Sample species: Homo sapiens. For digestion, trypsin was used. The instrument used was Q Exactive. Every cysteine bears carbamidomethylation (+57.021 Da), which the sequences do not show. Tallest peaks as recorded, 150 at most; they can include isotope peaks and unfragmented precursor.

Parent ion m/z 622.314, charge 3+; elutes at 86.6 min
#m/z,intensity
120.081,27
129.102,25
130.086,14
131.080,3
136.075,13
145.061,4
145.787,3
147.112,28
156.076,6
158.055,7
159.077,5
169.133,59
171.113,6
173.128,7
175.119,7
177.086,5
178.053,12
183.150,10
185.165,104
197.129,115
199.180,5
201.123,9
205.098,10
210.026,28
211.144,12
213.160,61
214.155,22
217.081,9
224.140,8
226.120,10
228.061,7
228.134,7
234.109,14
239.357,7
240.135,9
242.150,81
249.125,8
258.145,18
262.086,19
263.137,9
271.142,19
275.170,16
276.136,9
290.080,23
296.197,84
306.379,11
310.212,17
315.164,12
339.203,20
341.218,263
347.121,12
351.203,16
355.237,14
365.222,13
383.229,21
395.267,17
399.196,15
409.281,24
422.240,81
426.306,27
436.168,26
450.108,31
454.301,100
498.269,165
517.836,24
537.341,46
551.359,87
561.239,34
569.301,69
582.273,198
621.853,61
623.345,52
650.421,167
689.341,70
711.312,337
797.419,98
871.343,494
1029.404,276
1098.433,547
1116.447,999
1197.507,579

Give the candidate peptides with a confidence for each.
VLQLPVVSGTCECFQK
How sure: 0.99

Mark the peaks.
* 120.081 = immonium F
* 129.102 = y1-H2O
* 130.086 = y1-NH3
* 131.080 = int(GT-CO)
* 145.061 = int(SG)
* 147.112 = y1
* 159.077 = int(GT)
* 169.133 = int(PV-CO)
* 183.150 = int(LP-CO)
* 185.165 = a2
* 197.129 = int(PV)
* 211.144 = int(LP)
* 213.160 = b2
* 214.155 = int(LQ-CO)
* 242.150 = int(LQ)
* 258.145 = y2-NH3
* 262.086 = int(TC)
* 275.170 = y2
* 276.136 = int(FQ)
* 290.080 = int(CE)
* 296.197 = int(PVV)
* 310.212 = int(LPV)
* 339.203 = int(QLP)
* 341.218 = b3
* 383.229 = int(PVVS)
* 409.281 = int(LPVV)
* 422.240 = y3
* 426.306 = a4
* 436.168 = y6^2
* 450.108 = int(CEC)
* 454.301 = b4
* 551.359 = b5
* 582.273 = y4
* 650.421 = b6
* 711.312 = y5
* 871.343 = y6
* 1029.404 = y8
* 1098.433 = y9-H2O
* 1116.447 = y9
* 1197.507 = y10-H2O